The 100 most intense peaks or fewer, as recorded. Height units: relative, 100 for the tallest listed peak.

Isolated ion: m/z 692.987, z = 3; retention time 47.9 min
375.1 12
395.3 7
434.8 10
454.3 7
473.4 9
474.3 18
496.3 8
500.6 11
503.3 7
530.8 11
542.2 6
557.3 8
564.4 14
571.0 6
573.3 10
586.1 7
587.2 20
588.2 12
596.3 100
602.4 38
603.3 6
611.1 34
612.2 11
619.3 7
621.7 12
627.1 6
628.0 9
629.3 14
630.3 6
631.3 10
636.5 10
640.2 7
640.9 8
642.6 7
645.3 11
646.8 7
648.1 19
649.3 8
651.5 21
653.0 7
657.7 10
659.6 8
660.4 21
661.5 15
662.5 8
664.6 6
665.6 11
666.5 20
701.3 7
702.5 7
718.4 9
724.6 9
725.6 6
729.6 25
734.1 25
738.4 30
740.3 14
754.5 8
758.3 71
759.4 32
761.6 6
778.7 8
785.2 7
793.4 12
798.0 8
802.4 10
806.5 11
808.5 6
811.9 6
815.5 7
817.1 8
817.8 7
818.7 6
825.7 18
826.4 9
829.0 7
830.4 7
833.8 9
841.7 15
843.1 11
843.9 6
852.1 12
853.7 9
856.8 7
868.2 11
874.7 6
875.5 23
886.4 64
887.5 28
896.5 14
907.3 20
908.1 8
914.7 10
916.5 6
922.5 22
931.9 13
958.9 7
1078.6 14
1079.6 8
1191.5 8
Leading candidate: M(ox)VQVQGM(ox)TGNIQFDTYGR
ID confidence: almost certain
PTMs: oxidation on M1 and oxidation on M7
Elemental formula: C87H137N25O30S2
Theoretical neutral mass: 2075.9405 Da
Share of listed intensity explained: 45%
Observed mass: 2075.939 Da
Order not fixed by the main ion series: M1-Q3, G6-M7, Y16-R18
Ions assigned:
ion	m/z
b3	375.1
y3	395.3
b4	474.3
y4	496.3
y9 2+	557.3
y10 2+	586.1
b11 2+	596.3
b5	602.4
b5 M+1	603.3
y5	611.1
y5 M+1	612.2
y11 2+	636.5
b12 2+	660.4
b13 2+	734.1
y13 2+	738.4
y6-H2O	740.3
y6	758.3
y6 M+1	759.4
y14 2+	802.4
b7	806.5
y15 2+	852.1
y7	886.4
y7 M+1	887.5
b10	1078.6
b10 M+1	1079.6
b11	1191.5

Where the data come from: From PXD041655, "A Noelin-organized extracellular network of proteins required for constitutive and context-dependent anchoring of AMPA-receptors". The study covers Mus musculus and Rattus norvegicus. Recorded for this sample: method: Orbitrap Elite, nanoLC-MS/MS, CID top-10, positive; genotype: Noelin-1/2/3 triple knockout; treatment: affinity purification with anti-GluA1-4 antibody mix. Protease used: trypsin. Fragmentation mode: CID. Fragments were measured at unit resolution, so match them within 0.5 m/z.